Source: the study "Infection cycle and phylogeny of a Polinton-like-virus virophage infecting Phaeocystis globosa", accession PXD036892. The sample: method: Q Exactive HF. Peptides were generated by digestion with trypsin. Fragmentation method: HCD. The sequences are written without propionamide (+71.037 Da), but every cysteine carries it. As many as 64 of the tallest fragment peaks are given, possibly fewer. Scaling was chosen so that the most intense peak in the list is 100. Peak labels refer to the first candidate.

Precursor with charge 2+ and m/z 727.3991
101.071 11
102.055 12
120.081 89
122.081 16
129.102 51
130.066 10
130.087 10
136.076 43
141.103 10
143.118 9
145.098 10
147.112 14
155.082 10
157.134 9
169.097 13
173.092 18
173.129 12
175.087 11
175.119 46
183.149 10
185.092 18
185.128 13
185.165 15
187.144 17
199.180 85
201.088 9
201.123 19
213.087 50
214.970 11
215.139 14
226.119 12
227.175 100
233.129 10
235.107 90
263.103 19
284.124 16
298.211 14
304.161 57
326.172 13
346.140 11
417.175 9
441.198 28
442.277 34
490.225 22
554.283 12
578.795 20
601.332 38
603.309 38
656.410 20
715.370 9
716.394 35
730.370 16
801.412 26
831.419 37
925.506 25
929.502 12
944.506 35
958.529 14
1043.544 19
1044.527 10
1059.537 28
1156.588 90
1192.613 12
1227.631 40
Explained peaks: 175.119 -> y1 +R, 304.161 -> y2 +E, 490.225 -> y4 +AD, 603.309 -> y5 +L, 716.394 -> y6 +I, 831.419 -> y7 +D, 944.506 -> y8 +L, 1059.537 -> y9 +D, 1156.588 -> y10 +P, 578.795 -> y10(2+), 1227.631 -> y11 +A, 227.175 -> b2 +LL, 298.211 -> b3 +A, 199.180 -> a2, 284.124 -> int. APD, 326.172 -> int. PDL, 441.198 -> int. PDLD, 554.283 -> int. PDLDI, 102.055 -> imm E
Plausible peptides:
1) LLAPDLDILADER (very strong)
Mods: none | Elemental formula: C64H108N16O22 | Mass error: +0.9 ppm | Explained intensity: 44% | From protein: Protein kinase domain-containing protein (PANT1444_LOCUS12227, A0A7S0ESK4) | Residues: 476-488 | Observed mass: 1452.784 Da | Residues the ladder does not order: A10-D11